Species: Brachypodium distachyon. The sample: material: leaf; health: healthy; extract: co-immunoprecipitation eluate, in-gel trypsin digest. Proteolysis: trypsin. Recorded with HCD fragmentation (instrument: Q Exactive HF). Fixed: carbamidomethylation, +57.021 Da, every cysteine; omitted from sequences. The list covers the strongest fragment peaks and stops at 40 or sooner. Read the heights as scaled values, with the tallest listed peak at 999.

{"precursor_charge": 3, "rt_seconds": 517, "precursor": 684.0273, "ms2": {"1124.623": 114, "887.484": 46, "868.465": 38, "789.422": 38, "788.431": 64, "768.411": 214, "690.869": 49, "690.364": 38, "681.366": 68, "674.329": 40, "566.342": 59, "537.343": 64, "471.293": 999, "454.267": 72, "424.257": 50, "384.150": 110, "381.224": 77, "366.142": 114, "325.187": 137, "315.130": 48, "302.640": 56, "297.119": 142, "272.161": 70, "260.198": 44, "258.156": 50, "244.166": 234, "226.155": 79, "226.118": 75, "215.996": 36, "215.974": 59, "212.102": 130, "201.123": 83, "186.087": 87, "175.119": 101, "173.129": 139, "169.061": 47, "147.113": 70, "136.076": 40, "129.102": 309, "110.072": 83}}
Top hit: EGQSIGVVADGLDKN(+0.98)GKPHK (prob. 0.85)
Intensity explained: 31%
Backbone bonds with an ion: 7 of 19
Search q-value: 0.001
Protein match: Ferredoxin--NADP reductase, chloroplastic (LOC100844703, I1H1Z5)
Residues: 124-143
Neutral mass: 2049.060 Da
Fragment ions: 147.11 is y1; 381.22 is y3; 566.34 is y5; 681.37 is y6; 690.36 is y13^2; 768.41 is y15^2; 868.47 is y17^2; 315.13 is b3; 129.10 is y1-H2O; 169.06 is b2-H2O; 297.12 is b3-H2O; 384.15 is b4-H2O; 110.07 is immonium H; 690.87 is y13^2 13C